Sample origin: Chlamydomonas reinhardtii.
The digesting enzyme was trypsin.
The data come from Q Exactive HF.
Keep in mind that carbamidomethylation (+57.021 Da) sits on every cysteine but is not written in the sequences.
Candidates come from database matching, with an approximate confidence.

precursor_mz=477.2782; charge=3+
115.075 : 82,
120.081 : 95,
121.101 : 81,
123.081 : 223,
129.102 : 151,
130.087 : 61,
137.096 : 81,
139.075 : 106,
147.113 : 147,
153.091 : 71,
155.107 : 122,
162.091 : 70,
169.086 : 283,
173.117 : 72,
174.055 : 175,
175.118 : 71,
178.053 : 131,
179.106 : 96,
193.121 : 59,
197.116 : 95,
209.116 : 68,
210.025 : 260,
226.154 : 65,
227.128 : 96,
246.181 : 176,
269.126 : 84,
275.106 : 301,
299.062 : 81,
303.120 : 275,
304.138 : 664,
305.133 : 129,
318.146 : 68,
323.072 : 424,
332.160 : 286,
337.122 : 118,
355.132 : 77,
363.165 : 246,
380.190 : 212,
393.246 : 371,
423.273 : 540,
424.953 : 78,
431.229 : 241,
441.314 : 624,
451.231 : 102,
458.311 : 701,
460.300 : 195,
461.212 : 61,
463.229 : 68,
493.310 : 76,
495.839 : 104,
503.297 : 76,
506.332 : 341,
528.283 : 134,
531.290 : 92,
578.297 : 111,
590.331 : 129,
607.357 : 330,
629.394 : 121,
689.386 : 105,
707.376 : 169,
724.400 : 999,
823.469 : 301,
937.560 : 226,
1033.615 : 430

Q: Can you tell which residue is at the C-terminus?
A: Lysine (K)

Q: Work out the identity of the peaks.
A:
147.113 y1
246.181 y2
393.246 y3
506.332 y4
724.400 y5
823.469 y6
1033.615 y8
269.126 b3
607.357 b6
129.102 y1-H2O
130.087 y1-NH3
707.376 y5-NH3
380.190 b4-NH3
590.331 b6-NH3
689.386 b7-NH3
431.229 int(LVW(diox))
528.283 int(PLVW(diox))
578.297 int(VW(diox)LF)
120.081 imm F

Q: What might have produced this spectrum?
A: NGPKPLVW(diox)LFVK
P(correct): 90%
Lower-ranked matches: none close

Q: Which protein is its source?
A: Betaine lipid synthase (BTA1, Q6DN05), residues 461 to 472.

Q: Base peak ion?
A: The peak at m/z 724.400 is assigned to y5, which represents the last 5 residues (WLFVK), charge 1+.